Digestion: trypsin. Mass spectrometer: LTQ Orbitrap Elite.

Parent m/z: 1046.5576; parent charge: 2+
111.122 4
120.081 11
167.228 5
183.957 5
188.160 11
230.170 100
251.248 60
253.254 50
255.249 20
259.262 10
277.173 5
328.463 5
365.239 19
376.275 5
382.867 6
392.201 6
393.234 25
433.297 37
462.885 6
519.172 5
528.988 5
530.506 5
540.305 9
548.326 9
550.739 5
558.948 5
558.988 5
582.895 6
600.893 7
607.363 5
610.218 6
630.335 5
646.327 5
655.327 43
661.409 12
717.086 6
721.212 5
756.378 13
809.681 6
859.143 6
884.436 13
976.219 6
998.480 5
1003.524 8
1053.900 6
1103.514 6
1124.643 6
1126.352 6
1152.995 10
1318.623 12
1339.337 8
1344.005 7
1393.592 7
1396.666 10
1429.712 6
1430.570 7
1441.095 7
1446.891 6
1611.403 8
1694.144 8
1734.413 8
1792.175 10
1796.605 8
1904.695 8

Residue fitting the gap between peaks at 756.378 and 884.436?
A residue mass of 128.059, that of glutamine (Q), matches the observed gap of 128.058.

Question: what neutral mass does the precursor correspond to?
It comes to 2091.101 Da, via (m/z − 1.00728) × 2.

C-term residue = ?
K = lysine.

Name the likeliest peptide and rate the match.
  (+229.16)-YFDTQGTFEIIDGK(+229.16), probability 0.99

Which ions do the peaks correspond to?
120.08 [imm F]; 230.17 [intact tag]; 365.24 [a1]; 376.28 [y1]; 393.23 [b1]; 433.30 [y2]; 540.31 [b2]; 548.33 [y3]; 655.33 [b3]; 661.41 [y4]; 756.38 [b4]; 884.44 [b5]; 1318.62 [b9]

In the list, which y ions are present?
y1, y2, y3 and y4.